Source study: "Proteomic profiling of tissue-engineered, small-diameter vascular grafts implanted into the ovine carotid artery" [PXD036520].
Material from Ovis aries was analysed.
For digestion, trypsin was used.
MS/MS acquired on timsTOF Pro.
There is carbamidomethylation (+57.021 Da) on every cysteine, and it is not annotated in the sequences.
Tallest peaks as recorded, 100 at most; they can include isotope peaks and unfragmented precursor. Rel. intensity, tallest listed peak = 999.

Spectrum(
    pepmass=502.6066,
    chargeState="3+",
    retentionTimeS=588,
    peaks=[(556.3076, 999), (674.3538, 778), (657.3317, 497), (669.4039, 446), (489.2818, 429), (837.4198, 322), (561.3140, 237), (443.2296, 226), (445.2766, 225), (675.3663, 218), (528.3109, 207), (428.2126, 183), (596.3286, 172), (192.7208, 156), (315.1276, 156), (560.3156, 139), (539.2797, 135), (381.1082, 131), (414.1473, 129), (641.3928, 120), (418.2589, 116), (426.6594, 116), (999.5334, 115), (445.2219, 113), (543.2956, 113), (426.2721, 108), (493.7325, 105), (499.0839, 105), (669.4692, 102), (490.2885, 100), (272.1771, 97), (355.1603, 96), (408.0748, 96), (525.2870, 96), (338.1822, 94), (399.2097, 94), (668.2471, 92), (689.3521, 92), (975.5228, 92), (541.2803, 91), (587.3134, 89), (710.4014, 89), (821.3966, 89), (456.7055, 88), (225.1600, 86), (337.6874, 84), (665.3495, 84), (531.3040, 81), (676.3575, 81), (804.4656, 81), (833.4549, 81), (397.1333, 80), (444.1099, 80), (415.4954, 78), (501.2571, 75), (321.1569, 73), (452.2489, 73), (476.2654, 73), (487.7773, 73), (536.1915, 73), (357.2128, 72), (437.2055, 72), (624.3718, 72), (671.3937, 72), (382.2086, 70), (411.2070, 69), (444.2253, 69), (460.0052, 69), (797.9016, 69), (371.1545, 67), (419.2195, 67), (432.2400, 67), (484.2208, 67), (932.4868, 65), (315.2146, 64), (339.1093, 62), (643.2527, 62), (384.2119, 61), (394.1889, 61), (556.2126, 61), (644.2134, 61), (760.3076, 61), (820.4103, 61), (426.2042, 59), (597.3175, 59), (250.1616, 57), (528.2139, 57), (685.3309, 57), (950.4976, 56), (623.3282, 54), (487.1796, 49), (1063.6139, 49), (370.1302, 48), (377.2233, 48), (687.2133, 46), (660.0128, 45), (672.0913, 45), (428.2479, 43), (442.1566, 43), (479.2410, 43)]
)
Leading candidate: KDAQILYNAGEKR
Est. probability: 99%
Calculated mass: 1504.7998 Da
Error: -1.2 ppm
Explained intensity: 48%
Cleavages seen: 8 of 12
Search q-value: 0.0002
Organism: Ovis aries
Residues the ladder does not order: D2-A3, G10-R13
Peaks accounted for: int(DAQ) = 315.1276; y6^2 = 337.6874; y7^2 = 419.2195; b4-17 = 426.2042; int(AQIL) = 426.2721; int(DAQI) = 428.2126; b4 = 443.2296; y4 = 489.2818; y4+i = 490.2885; a5 = 528.3109; b5-17 = 539.2797; y5-17 = 543.2956; b5 = 556.3076; y5 = 560.3156; y10-18^2 = 587.3134; y10^2 = 596.3286; y11-17^2 = 623.3282; y6-17 = 657.3317; b6 = 669.4039; y6 = 674.3538; y12^2 = 689.3521; y7-17 = 820.4103; y7 = 837.4198; y8-18 = 932.4868; y8 = 950.4976; b9-18 = 999.5334